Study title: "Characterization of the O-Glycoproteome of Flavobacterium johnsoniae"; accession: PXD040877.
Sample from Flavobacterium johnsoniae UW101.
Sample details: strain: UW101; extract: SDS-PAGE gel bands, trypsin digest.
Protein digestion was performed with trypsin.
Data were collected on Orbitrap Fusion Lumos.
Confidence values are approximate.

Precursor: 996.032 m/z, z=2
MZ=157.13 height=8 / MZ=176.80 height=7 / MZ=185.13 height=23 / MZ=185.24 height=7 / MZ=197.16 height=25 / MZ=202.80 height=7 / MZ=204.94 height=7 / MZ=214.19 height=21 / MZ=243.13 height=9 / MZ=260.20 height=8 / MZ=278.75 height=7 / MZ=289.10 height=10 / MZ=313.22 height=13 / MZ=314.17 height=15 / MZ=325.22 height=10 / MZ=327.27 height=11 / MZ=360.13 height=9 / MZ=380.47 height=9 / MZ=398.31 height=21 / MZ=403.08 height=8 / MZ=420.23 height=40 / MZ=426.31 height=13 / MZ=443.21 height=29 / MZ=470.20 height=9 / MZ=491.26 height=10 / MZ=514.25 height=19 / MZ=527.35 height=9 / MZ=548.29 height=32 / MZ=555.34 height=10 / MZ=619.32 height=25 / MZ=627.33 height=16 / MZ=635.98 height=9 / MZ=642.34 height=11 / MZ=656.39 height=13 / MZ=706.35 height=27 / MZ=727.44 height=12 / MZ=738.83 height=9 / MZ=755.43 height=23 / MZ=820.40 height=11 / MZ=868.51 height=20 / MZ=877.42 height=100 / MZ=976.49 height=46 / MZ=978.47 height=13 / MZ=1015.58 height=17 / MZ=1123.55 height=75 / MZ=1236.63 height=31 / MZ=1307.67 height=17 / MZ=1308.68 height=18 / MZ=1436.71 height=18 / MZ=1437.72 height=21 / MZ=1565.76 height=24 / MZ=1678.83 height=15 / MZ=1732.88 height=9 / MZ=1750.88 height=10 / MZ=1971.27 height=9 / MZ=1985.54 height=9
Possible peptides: {"KIALEEAIFVGNSAGAC(+57.02)IK": "99%"}
PTMs: carbamidomethylation on C17
Calculated monoisotopic mass: 1990.0557 Da
Intensity explained: 76%
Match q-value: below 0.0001
Source protein: Cystathionine beta-synthase (Fjoh_1927, A5FIK4)
Measured neutral mass: 1990.049 Da
Residues the ladder does not order: K1-A3, I18-K19
Assignments: {"y9": 877.42, "y11": 1123.55, "y10": 976.49, "y3": 420.23, "y5": 548.29, "y12": 1236.63, "ALEE internal": 443.21, "y7": 706.35, "y6": 619.32, "y15": 1565.76, "IA internal": 185.13, "b7": 755.43, "a2": 214.19, "a4": 398.31, "y14 13C": 1437.72, "b8": 868.51, "y14": 1436.71, "y13 13C": 1308.68, "b9": 1015.58, "y13": 1307.67, "y16": 1678.83, "ALE internal": 314.17, "b3": 313.22, "b4": 426.31, "y8": 820.40, "GAC(+57.02) internal": 289.10, "y4": 491.26, "b5": 555.34, "AGAC(+57.02) internal": 360.13, "a5": 527.35, "LE internal": 243.13, "IA-CO internal": 157.13, "y2": 260.20}